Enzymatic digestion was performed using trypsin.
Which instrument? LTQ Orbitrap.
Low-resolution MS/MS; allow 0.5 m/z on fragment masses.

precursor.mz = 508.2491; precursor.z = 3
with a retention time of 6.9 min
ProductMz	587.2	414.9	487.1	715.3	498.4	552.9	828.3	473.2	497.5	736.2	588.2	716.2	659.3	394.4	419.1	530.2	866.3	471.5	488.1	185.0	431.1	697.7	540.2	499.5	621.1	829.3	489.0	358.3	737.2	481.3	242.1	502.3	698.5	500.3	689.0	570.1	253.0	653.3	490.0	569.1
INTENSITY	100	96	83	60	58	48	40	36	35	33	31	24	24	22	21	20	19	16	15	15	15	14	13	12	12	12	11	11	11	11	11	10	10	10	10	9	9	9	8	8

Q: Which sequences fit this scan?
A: M(+15.99)RDMADKEVAAAAK (confidence 90%); MRDM(+15.99)ADKEVAAAAK (confidence 10%)
Localization is not certain.

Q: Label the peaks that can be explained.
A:
431.1  y5
530.2  y6
659.3  y7
394.4  y8^2+
487.1  y10^2+
552.9  y11^2+
419.1  b3
621.1  b5
736.2  b6
497.5  b8^2+
653.3  b12^2+
502.3  precursor-H2O^3+
737.2  b6 isotope

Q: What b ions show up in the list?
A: b3, b5, b6, b8 and b12.